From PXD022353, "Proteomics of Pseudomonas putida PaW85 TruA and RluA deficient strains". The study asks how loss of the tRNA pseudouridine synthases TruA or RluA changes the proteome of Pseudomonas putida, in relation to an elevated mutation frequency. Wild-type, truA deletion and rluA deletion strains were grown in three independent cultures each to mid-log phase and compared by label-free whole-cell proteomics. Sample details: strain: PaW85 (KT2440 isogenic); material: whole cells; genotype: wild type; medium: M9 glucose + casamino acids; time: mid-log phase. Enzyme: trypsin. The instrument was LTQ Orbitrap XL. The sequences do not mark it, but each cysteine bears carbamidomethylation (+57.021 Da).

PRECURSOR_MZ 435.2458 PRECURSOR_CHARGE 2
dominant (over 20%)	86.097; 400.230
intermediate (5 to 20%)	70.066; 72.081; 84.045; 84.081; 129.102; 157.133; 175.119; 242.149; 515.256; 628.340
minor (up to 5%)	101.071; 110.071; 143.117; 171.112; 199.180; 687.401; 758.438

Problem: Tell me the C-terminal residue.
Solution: Residue: arginine (R).

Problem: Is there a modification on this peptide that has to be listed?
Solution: Nope.

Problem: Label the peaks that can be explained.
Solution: 70.07 (immonium P); 84.05 (immonium Q-NH3); 86.10 (immonium L/I); 101.07 (a2); 143.12 (GI-CO internal); 171.11 (GI internal); 175.12 (y1); 242.15 (b3); 400.23 (y3); 515.26 (y4); 628.34 (y5)

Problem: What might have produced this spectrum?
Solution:
- AGILDPQR	98%